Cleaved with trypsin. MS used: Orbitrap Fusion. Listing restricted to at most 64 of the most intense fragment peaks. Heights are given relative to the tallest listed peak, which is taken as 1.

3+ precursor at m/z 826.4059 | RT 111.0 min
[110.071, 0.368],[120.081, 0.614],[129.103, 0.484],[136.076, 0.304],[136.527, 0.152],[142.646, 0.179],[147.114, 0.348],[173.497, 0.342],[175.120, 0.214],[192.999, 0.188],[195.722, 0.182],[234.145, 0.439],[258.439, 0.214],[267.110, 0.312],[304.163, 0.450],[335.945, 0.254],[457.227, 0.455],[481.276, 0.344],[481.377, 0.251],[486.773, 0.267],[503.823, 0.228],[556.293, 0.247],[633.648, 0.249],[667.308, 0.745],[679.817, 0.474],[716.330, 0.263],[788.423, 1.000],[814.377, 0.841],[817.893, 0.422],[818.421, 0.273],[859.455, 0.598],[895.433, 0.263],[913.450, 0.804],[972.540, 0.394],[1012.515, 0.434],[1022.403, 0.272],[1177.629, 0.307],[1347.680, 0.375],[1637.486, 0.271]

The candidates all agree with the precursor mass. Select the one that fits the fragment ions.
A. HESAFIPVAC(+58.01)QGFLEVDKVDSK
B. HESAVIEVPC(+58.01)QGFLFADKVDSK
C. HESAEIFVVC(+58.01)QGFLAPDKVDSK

HESAEIFVVC(+58.01)QGFLAPDKVDSK, labeled C.

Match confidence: 99%
Ion assignments: 147.114 [y1], 234.145 [y2], 788.423 [y7], 859.455 [y8], 972.540 [y9], 486.773 [y9^2+], 267.110 [b2], 667.308 [b6], 814.377 [b7], 913.450 [b8], 457.227 [b8^2+], 1012.515 [b9], 129.103 [y1-18], 895.433 [b8-18], 110.071 [immonium H], 120.081 [immonium F]